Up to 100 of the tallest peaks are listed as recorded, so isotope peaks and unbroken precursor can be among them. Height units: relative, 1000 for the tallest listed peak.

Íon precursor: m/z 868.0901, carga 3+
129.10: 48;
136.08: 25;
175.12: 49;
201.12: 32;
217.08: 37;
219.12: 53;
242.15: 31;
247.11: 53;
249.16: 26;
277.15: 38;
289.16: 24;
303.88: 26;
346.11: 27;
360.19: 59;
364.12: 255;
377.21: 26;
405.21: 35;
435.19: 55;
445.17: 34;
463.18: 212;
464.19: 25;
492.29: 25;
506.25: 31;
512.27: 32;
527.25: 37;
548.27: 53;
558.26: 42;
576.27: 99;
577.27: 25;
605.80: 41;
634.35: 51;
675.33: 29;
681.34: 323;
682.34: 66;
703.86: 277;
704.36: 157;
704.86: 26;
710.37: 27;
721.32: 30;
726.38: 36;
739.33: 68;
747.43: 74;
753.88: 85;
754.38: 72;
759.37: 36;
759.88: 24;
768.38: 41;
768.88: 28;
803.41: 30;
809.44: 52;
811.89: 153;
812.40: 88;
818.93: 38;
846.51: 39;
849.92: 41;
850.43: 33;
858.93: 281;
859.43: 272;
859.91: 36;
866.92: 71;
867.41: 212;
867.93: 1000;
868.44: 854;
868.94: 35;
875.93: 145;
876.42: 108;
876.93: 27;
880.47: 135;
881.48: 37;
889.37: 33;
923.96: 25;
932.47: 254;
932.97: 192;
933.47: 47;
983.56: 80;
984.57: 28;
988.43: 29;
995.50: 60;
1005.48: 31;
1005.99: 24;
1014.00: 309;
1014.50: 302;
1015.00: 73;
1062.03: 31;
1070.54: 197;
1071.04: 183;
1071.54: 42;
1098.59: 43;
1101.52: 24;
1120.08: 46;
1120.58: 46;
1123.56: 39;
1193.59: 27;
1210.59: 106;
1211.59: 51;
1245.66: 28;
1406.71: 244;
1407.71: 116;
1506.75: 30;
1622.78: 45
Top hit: SEM[+15.9949]VLYIQSEPVSQDAKPTGHNR (99%)
Intensity explained: 60%
Bonds covered: 17 of 22
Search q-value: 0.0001
From protein: Supervillin (SVIL, O95425)
Residues: 513-535
Observed mass: 2601.248 Da
Fragment ions: y1+ 175.12 | y2+ 289.16 | y6+ 681.34 | y7+ 809.44 | y8+ 880.47 | y9+ 995.50 | y10+ 1123.56 | y11+ 1210.59 | y11++ 605.80 | y13+ 1406.71 | y13++ 703.86 | y14++ 768.38 | y15+ 1622.78 | y15++ 811.89 | y16++ 875.93 | y17++ 932.47 | y18++ 1014.00 | y19++ 1070.54 | y20++ 1120.08 | y21++ 1193.59 | b2+ 217.08 | b3+ 364.12 | b4+ 463.18 | b5+ 576.27 | b6+ 739.33 | y14-H2O++ 759.37 | y17-NH3++ 923.96 | y18-NH3++ 1005.48 | y19-NH3++ 1062.03 | b3-H2O+ 346.11 | b4-H2O+ 445.17 | b5-CH4SO+ 512.27 | b5-H2O+ 558.26 | b6-CH4SO+ 675.33 | b6-H2O+ 721.32 | a4+ 435.19 | a5+ 548.27 | internal M[+15.9949]V-CO 219.12 | internal IQ 242.15 | internal M[+15.9949]V 247.11 | internal LY-CO 249.16 | internal LY 277.15 | internal M[+15.9949]VL 360.19 | internal YIQ 405.21 | internal PVSQD 527.25 | immonium Y 136.08 | b4+ M+1 464.19 | b5+ M+1 577.27 | y6+ M+1 682.34 | y13++ M+1 704.36 | y13++ M+2 704.86 | y14-H2O++ M+1 759.88 | y14++ M+1 768.88 | y15++ M+1 812.40 | y16++ M+1 876.42 | y16++ M+2 876.93 | y8+ M+1 881.48 | y17++ M+1 932.97 | y17++ M+2 933.47 | y18-NH3++ M+1 1005.99 | y18++ M+1 1014.50 | y18++ M+2 1015.00 | y19++ M+1 1071.04 | y19++ M+2 1071.54 | y20++ M+1 1120.58 | y11+ M+1 1211.59 | y13+ M+1 1407.71

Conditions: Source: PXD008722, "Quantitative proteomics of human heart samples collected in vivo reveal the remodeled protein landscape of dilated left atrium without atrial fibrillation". Sampled organism(s): Homo sapiens. Sample details: material: right atrium biopsy; clinical group: mitral valve regurgitation; fraction: 10. The digest was prepared with trypsin. Note that the data were acquired on Q Exactive with HCD fragmentation.